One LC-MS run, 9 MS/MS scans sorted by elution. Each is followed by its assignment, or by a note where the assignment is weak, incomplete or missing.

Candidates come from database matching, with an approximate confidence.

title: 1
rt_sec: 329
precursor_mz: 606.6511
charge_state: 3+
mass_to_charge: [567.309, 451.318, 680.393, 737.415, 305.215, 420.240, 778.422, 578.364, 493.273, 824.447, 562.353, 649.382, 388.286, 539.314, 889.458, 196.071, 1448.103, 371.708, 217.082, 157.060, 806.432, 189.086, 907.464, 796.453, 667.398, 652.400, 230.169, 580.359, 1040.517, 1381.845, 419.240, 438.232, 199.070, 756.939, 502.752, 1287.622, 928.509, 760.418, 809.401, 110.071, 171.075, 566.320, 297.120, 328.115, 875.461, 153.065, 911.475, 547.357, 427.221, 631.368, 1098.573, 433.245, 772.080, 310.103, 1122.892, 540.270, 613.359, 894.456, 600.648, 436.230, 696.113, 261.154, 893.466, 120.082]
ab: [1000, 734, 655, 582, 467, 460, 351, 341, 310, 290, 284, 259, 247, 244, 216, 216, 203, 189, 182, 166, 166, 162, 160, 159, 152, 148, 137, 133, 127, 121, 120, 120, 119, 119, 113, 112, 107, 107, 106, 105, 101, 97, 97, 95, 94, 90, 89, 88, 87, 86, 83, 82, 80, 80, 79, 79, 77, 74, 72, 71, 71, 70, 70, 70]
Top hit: no reliable match

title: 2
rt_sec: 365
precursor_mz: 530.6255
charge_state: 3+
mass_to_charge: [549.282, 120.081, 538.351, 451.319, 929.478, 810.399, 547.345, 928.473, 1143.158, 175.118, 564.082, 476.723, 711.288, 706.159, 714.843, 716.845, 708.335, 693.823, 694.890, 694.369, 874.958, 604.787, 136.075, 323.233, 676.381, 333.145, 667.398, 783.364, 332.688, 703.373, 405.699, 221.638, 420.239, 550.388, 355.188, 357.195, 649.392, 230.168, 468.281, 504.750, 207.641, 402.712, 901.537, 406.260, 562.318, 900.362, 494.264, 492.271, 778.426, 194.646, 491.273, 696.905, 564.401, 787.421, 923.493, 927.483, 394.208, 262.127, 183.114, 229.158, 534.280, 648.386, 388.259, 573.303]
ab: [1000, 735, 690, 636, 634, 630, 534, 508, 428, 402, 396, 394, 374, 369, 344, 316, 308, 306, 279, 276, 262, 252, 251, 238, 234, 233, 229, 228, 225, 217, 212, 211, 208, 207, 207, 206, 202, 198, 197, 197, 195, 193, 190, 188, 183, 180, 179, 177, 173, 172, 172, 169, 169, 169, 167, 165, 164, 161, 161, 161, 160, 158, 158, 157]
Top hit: (+304.21)-N(+0.98)EFNLESK(+304.21) - confident, 99%
Monoisotopic mass: 1588.8594 Da
Intensity explained: 25%
Order not shown by the fragments: F3-N4
Fragment matches: b2 = 549.282, imm. F = 120.081, y2 = 538.351, y1 = 451.319, b4 = 810.399, y3 = 667.398, b1 = 420.239, y3-H2O = 649.392, b5 = 923.493

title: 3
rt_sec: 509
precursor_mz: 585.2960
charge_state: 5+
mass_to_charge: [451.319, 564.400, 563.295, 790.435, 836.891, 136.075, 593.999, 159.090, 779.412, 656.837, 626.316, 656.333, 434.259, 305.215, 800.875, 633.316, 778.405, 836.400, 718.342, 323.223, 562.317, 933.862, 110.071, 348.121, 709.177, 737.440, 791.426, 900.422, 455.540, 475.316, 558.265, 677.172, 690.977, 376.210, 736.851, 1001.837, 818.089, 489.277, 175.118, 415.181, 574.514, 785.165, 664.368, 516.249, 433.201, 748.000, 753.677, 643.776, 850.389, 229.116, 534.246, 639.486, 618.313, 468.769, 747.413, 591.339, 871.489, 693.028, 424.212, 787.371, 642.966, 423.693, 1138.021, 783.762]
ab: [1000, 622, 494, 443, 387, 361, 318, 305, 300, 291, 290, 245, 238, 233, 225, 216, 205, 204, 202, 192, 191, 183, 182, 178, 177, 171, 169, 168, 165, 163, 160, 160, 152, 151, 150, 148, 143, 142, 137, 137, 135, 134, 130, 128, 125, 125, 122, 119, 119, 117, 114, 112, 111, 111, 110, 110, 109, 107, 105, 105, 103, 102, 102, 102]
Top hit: (+304.21)-REDSGLYWC(+57.02)EAATEDGNVLK(+304.21) isolated at M+1 - fairly confident, 85%
Monoisotopic mass: 2920.4522 Da
Intensity explained: 31%
Protein match: High affinity immunoglobulin gamma Fc receptor I (FCGR1A, P12314)
Order not shown by the fragments: R1-Y7, C9-E10, A12-V18
Fragment matches: y1 = 451.319, y2 = 564.400, b7^2 = 563.295, imm. Y = 136.075, imm. W = 159.090, b8^2 isotope = 656.837, b8^2 = 656.333, cleaved tag = 305.215, b10^2 = 800.875, b11^2 = 836.400

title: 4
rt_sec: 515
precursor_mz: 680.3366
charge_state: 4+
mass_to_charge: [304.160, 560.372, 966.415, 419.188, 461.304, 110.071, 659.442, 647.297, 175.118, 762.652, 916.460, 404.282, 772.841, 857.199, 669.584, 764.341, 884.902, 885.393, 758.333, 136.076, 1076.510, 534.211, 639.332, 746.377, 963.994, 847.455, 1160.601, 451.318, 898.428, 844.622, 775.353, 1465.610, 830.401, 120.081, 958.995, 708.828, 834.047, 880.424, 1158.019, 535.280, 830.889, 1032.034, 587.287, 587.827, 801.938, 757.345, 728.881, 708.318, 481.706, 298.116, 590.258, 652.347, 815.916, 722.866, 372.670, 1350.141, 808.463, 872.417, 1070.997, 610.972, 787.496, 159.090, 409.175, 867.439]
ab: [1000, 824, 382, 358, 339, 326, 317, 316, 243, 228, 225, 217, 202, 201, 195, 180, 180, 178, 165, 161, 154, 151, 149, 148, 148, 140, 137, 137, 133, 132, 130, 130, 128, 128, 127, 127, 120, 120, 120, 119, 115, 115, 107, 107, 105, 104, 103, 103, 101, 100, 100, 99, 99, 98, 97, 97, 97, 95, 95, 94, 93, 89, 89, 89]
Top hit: (+304.21)-VGVVQYSHEGTFEAIQLDDER, carrying a sodium ion in place of a proton (+21.982 Da) at an undetermined site - fairly confident, 90%
Protein match: Collagen alpha-2(VI) chain (COL6A2, P12110)
Fragment matches: y2 = 304.160, b3 = 560.372, y16^2 = 966.415, y3 = 419.188, b2 = 461.304, imm. H = 110.071, b4 = 659.442, y5 = 647.297, y1 = 175.118, b1 = 404.282, y13^2 = 772.841, y6-NH3 = 758.333, imm. Y = 136.076, y4 = 534.211, y6 = 775.353, imm. F = 120.081, b13^2 = 880.424, y20^2 = 1158.019, b8^2 = 587.827, y6-H2O = 757.345, y12^2 = 708.318, y15^3 = 590.258, b9^2 = 652.347, b11-NH3^2 = 722.866, b5 = 787.496

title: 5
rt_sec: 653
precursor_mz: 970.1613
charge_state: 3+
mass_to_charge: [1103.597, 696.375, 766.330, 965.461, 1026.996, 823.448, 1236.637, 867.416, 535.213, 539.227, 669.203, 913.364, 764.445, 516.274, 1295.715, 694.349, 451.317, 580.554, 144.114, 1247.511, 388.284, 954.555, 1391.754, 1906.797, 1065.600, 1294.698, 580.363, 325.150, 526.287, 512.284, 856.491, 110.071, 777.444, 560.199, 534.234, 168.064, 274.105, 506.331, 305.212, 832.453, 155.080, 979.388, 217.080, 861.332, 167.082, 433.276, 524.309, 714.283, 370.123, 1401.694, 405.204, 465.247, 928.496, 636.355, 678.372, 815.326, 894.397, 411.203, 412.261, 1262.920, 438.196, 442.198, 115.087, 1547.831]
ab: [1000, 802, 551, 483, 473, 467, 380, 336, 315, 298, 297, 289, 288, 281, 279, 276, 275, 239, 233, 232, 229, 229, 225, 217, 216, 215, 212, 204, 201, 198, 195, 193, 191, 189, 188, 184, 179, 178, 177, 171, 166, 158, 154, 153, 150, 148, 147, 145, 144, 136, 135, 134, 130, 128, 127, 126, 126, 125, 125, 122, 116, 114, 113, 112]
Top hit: (+304.21)-C(+57.02)ADDQPPSILDPPDQVQFEK(+304.21) isolated at M+1 - fairly confident, 90%
Monoisotopic mass: 2906.4617 Da
Intensity explained: 24%
Protein match: Hepatocyte growth factor-like protein (MST1, P26927)
Order not shown by the fragments: A2-D4, P6-L10, P13-Q15, V16-F18
Fragment matches: y9^2 = 696.375, b4 = 766.330, y1 = 451.317, y5 = 954.555, y9 = 1391.754, y6-NH3 = 1065.600, y8 = 1294.698, y2 = 580.363, int. PSILD = 526.287, cleaved tag = 305.212, b10 = 1401.694, b1 = 465.247, b5 = 894.397, int. DQPP = 438.196

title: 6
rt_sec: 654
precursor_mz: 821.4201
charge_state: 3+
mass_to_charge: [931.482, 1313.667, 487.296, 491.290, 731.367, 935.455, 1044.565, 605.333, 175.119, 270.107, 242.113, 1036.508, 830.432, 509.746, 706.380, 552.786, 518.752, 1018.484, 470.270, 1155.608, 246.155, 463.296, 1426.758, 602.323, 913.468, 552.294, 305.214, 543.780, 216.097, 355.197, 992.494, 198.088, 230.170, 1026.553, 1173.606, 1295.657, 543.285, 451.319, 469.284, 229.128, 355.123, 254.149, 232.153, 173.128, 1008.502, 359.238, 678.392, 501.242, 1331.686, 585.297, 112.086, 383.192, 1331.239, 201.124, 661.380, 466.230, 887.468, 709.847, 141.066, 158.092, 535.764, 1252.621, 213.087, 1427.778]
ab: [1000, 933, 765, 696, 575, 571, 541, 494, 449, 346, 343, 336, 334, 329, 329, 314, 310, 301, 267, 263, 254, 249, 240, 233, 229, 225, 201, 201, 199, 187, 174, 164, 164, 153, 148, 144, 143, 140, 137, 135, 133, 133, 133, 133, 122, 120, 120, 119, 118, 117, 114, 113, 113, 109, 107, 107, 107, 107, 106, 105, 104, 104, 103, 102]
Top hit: no confident match

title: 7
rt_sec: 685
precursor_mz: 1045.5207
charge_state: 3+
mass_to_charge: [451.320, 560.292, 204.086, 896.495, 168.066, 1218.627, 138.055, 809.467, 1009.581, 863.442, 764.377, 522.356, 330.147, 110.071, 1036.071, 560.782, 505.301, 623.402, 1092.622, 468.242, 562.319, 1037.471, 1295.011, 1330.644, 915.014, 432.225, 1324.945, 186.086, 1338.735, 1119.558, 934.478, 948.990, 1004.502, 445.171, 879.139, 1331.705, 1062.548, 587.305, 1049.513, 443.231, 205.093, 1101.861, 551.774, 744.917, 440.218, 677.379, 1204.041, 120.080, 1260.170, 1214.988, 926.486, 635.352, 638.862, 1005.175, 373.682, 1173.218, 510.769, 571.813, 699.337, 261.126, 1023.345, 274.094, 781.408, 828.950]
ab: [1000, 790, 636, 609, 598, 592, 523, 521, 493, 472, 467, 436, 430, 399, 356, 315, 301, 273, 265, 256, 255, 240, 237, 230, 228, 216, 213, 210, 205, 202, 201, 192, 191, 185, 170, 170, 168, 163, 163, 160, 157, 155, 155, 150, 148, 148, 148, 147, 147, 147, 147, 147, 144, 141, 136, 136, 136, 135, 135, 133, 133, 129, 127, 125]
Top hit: (+304.21)-QEDSVTELTVEDSGESLEDLMAK(+304.21) isolated at M+1 - tentative, 60%
Fragment matches: y1 = 451.320, b5 = 863.442, b4 = 764.377, y2 = 522.356, b2 = 562.319

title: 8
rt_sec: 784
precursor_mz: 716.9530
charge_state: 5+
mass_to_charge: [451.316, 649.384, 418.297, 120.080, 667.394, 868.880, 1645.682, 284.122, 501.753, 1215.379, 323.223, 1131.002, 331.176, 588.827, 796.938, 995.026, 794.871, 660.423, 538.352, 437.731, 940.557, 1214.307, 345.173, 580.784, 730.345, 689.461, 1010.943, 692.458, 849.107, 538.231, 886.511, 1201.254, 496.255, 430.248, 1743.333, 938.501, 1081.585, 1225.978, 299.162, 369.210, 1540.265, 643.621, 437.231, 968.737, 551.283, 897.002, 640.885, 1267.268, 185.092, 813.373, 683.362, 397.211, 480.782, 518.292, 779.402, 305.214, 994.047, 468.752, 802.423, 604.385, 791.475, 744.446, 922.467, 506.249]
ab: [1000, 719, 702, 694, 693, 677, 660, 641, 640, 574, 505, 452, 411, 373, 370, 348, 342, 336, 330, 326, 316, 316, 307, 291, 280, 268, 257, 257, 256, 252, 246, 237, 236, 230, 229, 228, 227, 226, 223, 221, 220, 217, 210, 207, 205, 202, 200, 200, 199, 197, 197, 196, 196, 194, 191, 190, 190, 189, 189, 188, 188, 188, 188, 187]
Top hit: (+304.21)-SHC(+57.02)IAEVENDEM(+15.99)PADLPSLAAD(-18.01)FVESK(+304.21) - doubtful, 30%
Fragment matches: y1 = 451.316, y3-H2O = 649.384, imm. F = 120.080, y3 = 667.394, int. PAD = 284.122, b6^2 = 501.753, b11^2 = 794.871, y2 = 538.352, b3^2 = 345.173, b10^2 = 730.345, y7 = 1081.585, b5^2 = 437.231, b7^2 = 551.283, int. PADL = 397.211, cleaved tag = 305.214, b4 = 802.423

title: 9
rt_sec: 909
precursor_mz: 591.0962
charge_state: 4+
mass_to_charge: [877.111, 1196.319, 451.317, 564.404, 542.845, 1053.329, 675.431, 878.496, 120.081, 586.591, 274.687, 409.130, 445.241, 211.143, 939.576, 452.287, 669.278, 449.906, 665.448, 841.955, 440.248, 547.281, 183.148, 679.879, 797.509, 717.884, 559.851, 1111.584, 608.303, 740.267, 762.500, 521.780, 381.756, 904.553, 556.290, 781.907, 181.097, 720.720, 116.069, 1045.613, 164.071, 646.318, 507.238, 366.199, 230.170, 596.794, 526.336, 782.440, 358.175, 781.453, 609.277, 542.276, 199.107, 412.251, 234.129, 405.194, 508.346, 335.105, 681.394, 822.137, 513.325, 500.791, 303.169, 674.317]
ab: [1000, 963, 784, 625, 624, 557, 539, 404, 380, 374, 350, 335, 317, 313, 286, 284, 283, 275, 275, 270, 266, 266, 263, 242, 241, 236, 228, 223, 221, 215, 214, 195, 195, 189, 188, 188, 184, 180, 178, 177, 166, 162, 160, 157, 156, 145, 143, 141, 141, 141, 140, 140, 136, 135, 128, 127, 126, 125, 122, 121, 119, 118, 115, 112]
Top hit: (+304.21)-FTQTPYSFLPLPTIK(+304.21) - confident, 99%
Monoisotopic mass: 2360.3641 Da
Intensity explained: 25%
Protein match: Basement membrane-specific heparan sulfate proteoglycan core protein (HSPG2, P98160)
Order not shown by the fragments: T2-Q3, P5-L11
Fragment matches: y1 = 451.317, y2 = 564.404, imm. F = 120.081, precursor-H2O^4 = 586.591, int. SFLP = 445.241, b1 = 452.287, y3 = 665.448, b7-H2O = 1111.584, int. PYSFL = 608.303, y4 = 762.500, y4^2 = 381.756, b4 = 782.440, b3 = 681.394

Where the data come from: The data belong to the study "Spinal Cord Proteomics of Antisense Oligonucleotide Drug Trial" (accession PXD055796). Source organism: Homo sapiens. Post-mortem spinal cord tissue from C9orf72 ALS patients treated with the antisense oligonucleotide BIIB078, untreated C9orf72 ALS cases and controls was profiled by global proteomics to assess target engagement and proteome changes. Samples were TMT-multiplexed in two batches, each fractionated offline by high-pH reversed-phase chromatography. Protease used: trypsin. How were the spectra acquired? On Orbitrap Astral, using HCD.